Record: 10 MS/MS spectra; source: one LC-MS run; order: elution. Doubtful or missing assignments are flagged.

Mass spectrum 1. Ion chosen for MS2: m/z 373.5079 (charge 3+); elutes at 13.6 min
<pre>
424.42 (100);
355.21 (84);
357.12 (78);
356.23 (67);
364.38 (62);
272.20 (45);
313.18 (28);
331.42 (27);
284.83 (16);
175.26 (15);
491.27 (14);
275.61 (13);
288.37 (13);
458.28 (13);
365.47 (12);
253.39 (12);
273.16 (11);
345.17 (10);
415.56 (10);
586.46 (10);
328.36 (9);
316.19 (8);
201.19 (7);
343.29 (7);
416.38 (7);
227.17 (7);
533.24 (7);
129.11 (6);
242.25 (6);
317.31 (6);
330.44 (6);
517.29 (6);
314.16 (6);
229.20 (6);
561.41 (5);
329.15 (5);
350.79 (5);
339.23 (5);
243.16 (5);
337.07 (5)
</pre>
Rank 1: HGNSHQGEPR
Chance of being right: 85%
Fragment assignments:
  175.26 y1
  201.19 y3^2
  272.20 y2
  284.83 y5-H2O^2
  331.42 b6^2
  424.42 b8^2
  458.28 y4
  491.27 y9^2
  533.24 b5
  586.46 y5

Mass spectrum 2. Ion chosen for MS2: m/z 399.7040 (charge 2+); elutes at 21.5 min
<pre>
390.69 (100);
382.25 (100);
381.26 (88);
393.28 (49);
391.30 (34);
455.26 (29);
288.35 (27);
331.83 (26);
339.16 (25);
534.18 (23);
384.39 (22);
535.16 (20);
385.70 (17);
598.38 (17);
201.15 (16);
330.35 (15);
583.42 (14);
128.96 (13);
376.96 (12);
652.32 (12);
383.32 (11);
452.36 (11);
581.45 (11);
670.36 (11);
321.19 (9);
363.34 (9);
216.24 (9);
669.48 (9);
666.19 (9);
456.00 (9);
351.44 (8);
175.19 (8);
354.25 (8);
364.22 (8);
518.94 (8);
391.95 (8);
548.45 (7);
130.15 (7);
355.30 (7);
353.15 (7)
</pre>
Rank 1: unknown

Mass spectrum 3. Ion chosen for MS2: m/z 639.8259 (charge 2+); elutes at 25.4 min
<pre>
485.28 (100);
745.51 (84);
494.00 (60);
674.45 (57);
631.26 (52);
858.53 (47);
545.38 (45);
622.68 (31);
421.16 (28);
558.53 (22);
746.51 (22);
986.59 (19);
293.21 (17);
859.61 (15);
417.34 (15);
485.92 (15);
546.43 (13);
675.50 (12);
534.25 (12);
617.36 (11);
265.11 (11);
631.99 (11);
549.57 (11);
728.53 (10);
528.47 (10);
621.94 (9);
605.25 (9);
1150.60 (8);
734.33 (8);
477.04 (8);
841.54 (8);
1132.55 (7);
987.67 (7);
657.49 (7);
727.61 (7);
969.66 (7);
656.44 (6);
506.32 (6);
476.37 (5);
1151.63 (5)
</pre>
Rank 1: no peptide assigned

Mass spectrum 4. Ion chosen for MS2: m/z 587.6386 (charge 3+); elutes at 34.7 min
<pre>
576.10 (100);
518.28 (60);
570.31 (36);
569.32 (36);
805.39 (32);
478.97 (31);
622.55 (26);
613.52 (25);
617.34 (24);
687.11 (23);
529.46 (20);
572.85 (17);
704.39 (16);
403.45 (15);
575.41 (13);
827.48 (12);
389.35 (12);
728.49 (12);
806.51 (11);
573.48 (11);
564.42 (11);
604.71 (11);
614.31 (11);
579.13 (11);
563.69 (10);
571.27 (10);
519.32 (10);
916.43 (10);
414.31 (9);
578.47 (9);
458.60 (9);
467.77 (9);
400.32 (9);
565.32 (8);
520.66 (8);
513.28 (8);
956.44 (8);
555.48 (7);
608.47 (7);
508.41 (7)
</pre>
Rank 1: LGDKVTNVETSVENQK
Chance of being right: 99%
Fragment assignments:
  389.35 y3
  403.45 y7^2
  414.31 b4 or b8^2
  467.77 y8^2
  478.97 b9^2
  508.41 y9-H2O^2
  513.28 b5
  518.28 y4
  519.32 y4 M+1
  529.46 b10^2
  572.85 b11^2
  613.52 b12-H2O^2
  617.34 y5
  622.55 b12^2
  687.11 b13^2
  704.39 y6
  728.49 b7
  805.39 y7
  806.51 y7 M+1
  827.48 b8
  916.43 y8-H2O
  956.44 b9

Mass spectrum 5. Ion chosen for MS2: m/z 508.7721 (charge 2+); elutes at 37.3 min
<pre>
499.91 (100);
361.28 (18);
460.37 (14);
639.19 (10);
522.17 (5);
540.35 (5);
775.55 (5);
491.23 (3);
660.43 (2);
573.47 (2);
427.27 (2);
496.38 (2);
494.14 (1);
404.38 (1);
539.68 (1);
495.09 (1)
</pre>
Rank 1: QLDSIVGER
Chance of being right: 95%
Fragment assignments:
  361.28 y3
  427.27 b4-NH3
  460.37 y4
  499.91 prec-H2O^2
  540.35 b5-NH3
  573.47 y5
  660.43 y6
  775.55 y7

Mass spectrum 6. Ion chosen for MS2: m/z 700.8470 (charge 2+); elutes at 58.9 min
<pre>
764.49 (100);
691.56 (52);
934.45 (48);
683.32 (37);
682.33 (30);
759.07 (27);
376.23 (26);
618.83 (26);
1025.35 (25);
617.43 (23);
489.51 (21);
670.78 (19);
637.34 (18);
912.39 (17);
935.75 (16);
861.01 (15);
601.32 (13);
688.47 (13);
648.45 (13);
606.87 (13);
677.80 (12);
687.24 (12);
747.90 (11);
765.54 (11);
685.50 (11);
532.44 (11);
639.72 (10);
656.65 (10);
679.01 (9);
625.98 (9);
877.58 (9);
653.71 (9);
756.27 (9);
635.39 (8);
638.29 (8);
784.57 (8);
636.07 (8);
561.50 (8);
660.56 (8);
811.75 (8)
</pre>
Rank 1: none found

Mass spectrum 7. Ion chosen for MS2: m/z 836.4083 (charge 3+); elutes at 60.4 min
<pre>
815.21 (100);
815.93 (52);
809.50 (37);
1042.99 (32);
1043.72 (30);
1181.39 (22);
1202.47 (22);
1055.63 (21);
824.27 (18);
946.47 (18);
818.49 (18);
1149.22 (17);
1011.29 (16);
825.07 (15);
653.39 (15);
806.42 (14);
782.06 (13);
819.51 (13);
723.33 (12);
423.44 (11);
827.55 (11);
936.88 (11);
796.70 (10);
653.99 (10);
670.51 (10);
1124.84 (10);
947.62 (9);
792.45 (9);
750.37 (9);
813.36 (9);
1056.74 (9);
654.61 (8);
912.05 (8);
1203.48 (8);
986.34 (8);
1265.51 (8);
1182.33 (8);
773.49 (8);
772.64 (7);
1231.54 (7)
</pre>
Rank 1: M[Oxidation]TIREPTELDHLMKEEDYLK
Chance of being right: 90%
Fragment assignments:
  423.44 y3
  653.39 y10^2
  670.51 b11^2
  750.37 b18^3
  792.45 b13^2
  796.70 y6
  827.55 b7-H2O
  912.05 b15-H2O^2
  1042.99 b17^2
  1055.63 y8
  1056.74 y8 M+1
  1124.84 b18^2
  1181.39 b19^2

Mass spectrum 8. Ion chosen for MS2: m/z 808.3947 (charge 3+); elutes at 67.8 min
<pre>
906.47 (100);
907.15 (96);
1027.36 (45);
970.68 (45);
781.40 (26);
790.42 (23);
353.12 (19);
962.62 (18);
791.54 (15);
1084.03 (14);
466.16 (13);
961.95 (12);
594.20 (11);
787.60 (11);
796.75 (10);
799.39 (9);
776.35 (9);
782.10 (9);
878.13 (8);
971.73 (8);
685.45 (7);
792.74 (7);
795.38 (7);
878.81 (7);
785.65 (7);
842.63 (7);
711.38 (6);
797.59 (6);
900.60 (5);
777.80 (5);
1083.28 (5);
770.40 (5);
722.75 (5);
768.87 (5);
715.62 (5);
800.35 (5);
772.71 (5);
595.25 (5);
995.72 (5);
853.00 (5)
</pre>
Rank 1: EQILQGFADM[Oxidation]GIEVDDEIKEK
Chance of being right: 90%
Fragment assignments:
  353.12 b3-H2O
  466.16 b4-H2O
  594.20 b5-H2O
  595.25 b5-H2O M+1
  711.38 y12^2
  768.87 y13^2
  795.38 y14-H2O^2
  799.39 b7-NH3
  800.35 b7-NH3 M+1
  878.13 y15^2
  906.47 y16^2
  970.68 y17^2
  1027.36 y18^2
  1084.03 y19^2

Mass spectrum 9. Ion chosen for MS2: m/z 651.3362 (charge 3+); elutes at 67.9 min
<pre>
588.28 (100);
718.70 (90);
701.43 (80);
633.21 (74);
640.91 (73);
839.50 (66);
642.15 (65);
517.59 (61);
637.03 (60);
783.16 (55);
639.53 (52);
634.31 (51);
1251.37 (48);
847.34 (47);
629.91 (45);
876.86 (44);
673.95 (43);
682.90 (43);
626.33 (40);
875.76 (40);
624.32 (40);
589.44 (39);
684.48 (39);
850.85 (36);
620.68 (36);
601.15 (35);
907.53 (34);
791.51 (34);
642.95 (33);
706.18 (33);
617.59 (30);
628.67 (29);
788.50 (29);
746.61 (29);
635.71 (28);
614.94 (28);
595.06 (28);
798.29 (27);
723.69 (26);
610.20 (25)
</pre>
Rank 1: VTVTSSMTSDELLAELQK
Chance of being right: 90%
Fragment assignments:
  588.28 y5
  589.44 y5 M+1
  614.94 y11-H2O^2
  624.32 y11^2
  626.33 b12^2
  682.90 b13^2
  701.43 y6
  706.18 b7
  718.70 b14^2
  723.69 y13-H2O^2
  783.16 b15^2
  839.50 b16^2
  876.86 y16^2

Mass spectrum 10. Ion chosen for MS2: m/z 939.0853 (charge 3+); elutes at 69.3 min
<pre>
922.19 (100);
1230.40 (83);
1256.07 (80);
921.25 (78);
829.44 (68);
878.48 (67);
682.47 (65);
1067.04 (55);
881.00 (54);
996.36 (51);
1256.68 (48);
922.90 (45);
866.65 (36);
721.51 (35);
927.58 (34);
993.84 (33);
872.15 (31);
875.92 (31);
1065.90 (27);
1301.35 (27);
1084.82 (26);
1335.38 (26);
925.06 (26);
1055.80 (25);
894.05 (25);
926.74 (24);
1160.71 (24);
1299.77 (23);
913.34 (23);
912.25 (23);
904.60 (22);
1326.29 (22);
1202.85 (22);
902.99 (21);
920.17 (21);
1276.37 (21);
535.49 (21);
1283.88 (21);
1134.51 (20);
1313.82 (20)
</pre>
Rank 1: M[Oxidation]VEYEEAQAYAEENSLLFM[Oxidation]ETSAK
Chance of being right: 90%
Fragment assignments:
  535.49 y5
  682.47 y6
  829.44 y7
  872.15 b15-H2O^2
  881.00 b15^2
  993.84 b17^2
  996.36 b8
  1055.80 y9
  1230.40 b10
  1256.07 b21^2
  1256.68 y11
  1299.77 b22^2
  1301.35 b11
  1326.29 b23-H2O^2 or y23-NH3^2
  1335.38 b23^2

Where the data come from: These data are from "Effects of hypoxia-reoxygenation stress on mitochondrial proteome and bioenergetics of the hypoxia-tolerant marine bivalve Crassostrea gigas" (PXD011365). Sample origin: Magallana gigas. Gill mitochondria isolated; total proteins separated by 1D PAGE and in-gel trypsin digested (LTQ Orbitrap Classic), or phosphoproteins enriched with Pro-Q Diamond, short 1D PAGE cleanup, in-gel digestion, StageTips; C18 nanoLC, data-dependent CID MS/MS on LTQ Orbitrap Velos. The sample: material: gill mitochondria. The protein sample was treated with trypsin for digestion. The method of fragmentation was CID. Fragments were measured at unit resolution, so match them within 0.5 m/z.